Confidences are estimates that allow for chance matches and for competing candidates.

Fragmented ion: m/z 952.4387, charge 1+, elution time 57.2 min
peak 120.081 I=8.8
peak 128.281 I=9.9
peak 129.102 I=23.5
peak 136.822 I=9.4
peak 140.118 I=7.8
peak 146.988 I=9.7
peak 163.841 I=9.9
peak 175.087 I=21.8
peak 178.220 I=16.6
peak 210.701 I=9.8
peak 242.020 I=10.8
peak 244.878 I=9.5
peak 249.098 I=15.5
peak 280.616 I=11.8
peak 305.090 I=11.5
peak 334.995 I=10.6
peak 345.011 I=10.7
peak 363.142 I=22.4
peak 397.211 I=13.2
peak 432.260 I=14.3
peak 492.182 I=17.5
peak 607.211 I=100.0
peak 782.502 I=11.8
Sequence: [Gln->pyro-Glu]-QHNEDITL (prob. 99%)
Modified residues: cyclisation to pyroglutamate on the N-terminus | Theoretical neutral mass: 951.4298 Da | Error: +1.7 ppm | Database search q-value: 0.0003 | Protein: S-adenosylmethionine synthase isoform type-1 (MAT1A, Q00266) | Residues: 208-215 | Protein's organism: Homo sapiens | Neutral mass: 951.431 Da
Annotation:
249.10  b2
363.14  b3
492.18  b4
607.21  b5

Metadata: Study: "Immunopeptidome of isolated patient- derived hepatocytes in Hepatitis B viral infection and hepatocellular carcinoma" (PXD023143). The sample comes from Homo sapiens. These are peptides measured without any protease digest. Instrument: Orbitrap Fusion Lumos; fragmentation: HCD.